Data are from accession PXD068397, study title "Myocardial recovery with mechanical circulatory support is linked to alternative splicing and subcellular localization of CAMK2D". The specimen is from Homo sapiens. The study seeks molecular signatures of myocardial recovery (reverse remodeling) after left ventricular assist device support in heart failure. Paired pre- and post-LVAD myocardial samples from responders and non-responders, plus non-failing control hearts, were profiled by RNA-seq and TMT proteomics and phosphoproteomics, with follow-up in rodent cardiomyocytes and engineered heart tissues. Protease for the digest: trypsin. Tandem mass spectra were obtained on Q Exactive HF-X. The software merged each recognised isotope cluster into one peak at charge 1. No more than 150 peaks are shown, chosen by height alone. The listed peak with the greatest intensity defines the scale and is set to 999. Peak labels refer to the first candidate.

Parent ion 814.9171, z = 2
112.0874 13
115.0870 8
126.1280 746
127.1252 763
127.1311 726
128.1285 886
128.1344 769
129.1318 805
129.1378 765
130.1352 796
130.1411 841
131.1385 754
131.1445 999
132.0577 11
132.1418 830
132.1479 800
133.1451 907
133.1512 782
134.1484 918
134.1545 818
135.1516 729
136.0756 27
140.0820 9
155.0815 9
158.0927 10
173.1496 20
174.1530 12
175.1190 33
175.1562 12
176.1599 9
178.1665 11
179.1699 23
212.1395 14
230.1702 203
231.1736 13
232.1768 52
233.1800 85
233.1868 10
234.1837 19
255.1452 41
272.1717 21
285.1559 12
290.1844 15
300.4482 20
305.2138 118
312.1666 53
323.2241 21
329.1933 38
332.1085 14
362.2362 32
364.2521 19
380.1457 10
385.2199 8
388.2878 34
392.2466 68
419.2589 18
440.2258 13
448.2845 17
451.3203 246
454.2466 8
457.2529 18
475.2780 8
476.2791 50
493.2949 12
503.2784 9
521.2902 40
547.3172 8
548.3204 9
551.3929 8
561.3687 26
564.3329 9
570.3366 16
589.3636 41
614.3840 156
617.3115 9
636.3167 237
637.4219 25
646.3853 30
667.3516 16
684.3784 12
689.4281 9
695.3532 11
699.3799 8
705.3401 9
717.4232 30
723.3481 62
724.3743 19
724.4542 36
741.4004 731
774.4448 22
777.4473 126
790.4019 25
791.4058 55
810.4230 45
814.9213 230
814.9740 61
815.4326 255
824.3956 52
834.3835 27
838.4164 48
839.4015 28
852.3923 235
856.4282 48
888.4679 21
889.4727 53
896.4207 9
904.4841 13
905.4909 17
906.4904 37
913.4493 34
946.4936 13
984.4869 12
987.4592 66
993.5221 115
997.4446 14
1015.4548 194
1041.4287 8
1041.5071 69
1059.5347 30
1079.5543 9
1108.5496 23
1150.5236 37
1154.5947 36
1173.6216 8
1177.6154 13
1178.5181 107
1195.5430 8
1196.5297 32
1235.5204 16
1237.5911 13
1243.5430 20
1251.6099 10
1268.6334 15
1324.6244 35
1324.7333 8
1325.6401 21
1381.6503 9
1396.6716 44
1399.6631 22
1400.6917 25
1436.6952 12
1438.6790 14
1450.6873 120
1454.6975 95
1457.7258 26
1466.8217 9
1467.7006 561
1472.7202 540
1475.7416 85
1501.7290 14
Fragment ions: 451.32: y(1) +K[+304.2071]; 614.38: y(2) +Y; 777.45: y(3) +Y; 906.49: y(4) +E; 993.52: y(5) +S; 1108.55: y(6) +D; 1237.59: y(7) +E; 392.25: b(1) +[+304.2071]-S; 521.29: b(2) +E; 636.32: b(3) +D; 723.35: b(4) +S; 852.39: b(5) +E; 1015.45: b(6) +Y; 1178.52: b(7) +Y; 503.28: b(2)-H2O; 705.34: b(4)-H2O; 834.38: b(5)-H2O; 997.44: b(6)-H2O; 364.25: a(1); 493.29: a(2); 695.35: a(4); 824.40: a(5); 987.46: a(6); 1150.52: a(7); 814.92: precursor++; 332.11: internal EDS; 380.15: internal SEY; 136.08: imm Y; 305.21: cleaved tag; 126.13: reporter ion; 127.13: reporter ion; 127.13: reporter ion; 128.13: reporter ion; 128.13: reporter ion; 129.13: reporter ion; 129.14: reporter ion; 130.14: reporter ion; 130.14: reporter ion; 131.14: reporter ion; 131.14: reporter ion; 132.14: reporter ion; 132.15: reporter ion; 133.15: reporter ion; 133.15: reporter ion; 134.15: reporter ion; 134.15: reporter ion; 135.15: reporter ion
Match: [+304.2071]-SEDSEYYK[+304.2071] 99%
Modified residues: a TMTpro tag on the N-terminus and a TMTpro tag on K8 | Molecular formula: C60[13C]14H111N11[15N]4O25 | Calculated monoisotopic mass: 1627.8227 Da | Mass error: -1.9 ppm | Matched intensity: 78% | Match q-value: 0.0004 | Source protein: Calsequestrin-2 (CASQ2, O14958) | Protein positions: 173-180 | Neutral mass: 1627.820 Da | Residues whose order the peaks leave open: none